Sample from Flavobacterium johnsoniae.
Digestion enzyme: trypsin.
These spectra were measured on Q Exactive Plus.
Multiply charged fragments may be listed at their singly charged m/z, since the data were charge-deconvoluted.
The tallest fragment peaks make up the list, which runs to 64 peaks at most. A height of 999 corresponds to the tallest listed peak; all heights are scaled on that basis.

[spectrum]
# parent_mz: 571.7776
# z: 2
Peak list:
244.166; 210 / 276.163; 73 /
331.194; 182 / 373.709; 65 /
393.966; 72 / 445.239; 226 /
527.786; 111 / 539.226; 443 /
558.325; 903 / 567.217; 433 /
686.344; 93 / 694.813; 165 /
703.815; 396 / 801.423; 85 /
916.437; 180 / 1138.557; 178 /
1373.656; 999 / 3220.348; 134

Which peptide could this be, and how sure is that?
  EPDGWINSPK (secure, 99%)

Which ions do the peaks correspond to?
244.166: y2, 331.194: y3, 445.239: y4, 558.325: y5, 567.217: b5-18, 801.423: y7, 916.437: y8